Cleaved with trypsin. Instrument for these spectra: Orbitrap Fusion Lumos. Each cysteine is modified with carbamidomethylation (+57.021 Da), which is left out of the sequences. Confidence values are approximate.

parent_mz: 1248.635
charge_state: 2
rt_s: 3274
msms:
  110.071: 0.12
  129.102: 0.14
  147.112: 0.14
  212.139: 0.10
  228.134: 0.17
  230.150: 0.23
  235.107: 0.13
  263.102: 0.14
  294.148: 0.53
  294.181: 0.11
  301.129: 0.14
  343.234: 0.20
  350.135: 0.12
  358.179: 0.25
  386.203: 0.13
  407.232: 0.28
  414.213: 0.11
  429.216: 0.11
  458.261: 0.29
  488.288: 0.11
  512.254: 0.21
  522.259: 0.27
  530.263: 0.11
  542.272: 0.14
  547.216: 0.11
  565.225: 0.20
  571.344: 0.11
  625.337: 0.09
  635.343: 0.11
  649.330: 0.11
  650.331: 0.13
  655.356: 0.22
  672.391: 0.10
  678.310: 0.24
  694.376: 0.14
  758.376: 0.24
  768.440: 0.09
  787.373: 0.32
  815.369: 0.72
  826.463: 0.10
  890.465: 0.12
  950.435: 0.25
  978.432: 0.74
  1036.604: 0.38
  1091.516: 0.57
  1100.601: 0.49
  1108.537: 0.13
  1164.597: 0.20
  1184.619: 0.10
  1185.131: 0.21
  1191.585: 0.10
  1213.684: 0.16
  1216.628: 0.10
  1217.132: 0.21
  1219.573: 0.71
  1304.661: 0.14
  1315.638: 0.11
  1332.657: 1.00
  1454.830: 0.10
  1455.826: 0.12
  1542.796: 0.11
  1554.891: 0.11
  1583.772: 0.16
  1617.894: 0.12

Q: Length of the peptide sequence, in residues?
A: Number of residues: 21.

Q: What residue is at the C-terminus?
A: Lysine [K].

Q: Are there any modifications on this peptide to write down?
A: Reportable modification: yes; oxidation on M14 and oxidation on M20.

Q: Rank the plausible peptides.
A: DFSSQLHYLQLPIM[Oxidation]ATIDIM[Oxidation]K (99%)

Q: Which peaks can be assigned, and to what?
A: b11+ at 1332.66, b8+ at 978.43, b7+ at 815.37, b10+ at 1219.57, b9+ at 1091.52, y2+ at 294.15, y10-CH4SO+ at 1100.60, a7+ at 787.37, y4-CH4SO+ at 458.26, y3+ at 407.23, y4+ at 522.26, a8+ at 950.44, int(PIM[Oxidation]) at 358.18, b6+ at 678.31, y2-CH4SO+ at 230.15, prec-CH4SO++ iso1 at 1217.13, y10+ at 1164.60, b5+ at 565.23, y3-CH4SO+ at 343.23, y11-CH4SO+ at 1213.68, y1-H2O+ at 129.10, y12-H2O++ at 694.38, b2+ at 263.10, y1+ at 147.11, int(HY) at 301.13, a11+ at 1304.66, int(QLHY) at 542.27, a2+ at 235.11, y13-CH4SO+ iso1 at 1455.83, immonium H at 110.07, b3+ at 350.14, y8-CH4SO+ at 890.47, y14-CH4SO+ at 1617.89, b13+ at 1542.80, y5+ at 635.34, int(PIM[Oxidation]AT) at 530.26, y5-CH4SO+ at 571.34, int(LHY) at 414.21, b5-H2O+ at 547.22, b11-NH3+ at 1315.64, int(PIM[Oxidation]A) at 429.22, y6-CH4SO+ at 672.39, prec-CH4SO++ at 1216.63, a10+ at 1191.59, y13-CH4SO+ at 1454.83

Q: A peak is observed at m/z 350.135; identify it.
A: At m/z 350.135: b3+, corresponding to the first 3 residues (DFS), charge 1+.

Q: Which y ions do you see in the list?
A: y1, y2, y3, y4, y5 and y10.

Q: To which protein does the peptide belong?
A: Outer membrane protein beta-barrel domain-containing protein (PI172_0377, A0AAD1F6D4), residues 108 to 128 (other genes whose proteins hold it: 9).